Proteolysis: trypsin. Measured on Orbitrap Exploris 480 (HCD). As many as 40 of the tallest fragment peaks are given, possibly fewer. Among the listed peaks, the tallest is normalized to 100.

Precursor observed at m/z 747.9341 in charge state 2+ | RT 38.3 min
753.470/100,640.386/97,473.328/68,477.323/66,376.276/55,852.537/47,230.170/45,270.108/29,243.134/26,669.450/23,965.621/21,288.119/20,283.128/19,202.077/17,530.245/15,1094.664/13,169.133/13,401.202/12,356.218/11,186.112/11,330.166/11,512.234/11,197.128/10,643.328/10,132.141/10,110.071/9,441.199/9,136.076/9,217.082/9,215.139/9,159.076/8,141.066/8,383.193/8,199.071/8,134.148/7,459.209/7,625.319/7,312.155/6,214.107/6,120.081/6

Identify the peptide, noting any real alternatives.
ASELELVLYTK(tmt) (0.99)

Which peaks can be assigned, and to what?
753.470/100 [y4],640.386/97 [y3],473.328/68 [unknown],477.323/66 [y2],376.276/55 [y1],852.537/47 [y5],230.170/45 [cleaved tag],270.108/29 [b3-H2O],243.134/26 [int EL],669.450/23 [unknown],965.621/21 [y6],288.119/20 [b3],283.128/19 [unknown],202.077/17 [unknown],530.245/15 [b5],1094.664/13 [y7],169.133/13 [unknown],401.202/12 [b4],356.218/11 [int LEL],186.112/11 [unknown],330.166/11 [int SEL],512.234/11 [b5-H2O],197.128/10 [unknown],643.328/10 [b6],132.141/10 [unknown],110.071/9 [unknown],441.199/9 [unknown],136.076/9 [Imm-Y],217.082/9 [int SE],215.139/9 [int EL-CO],159.076/8 [b2],141.066/8 [b2-H2O],383.193/8 [b4-H2O],199.071/8 [int SE-H2O],134.148/7 [unknown],459.209/7 [int SELE],625.319/7 [b6-H2O],312.155/6 [int SEL-H2O],214.107/6 [unknown],120.081/6 [unknown]

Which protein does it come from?
4Fe-4S dicluster domain-containing protein (EU348_18225, A0A411DRM4, Chryseobacterium indologenes), residues 544 to 554 (other genes whose proteins hold it: 1).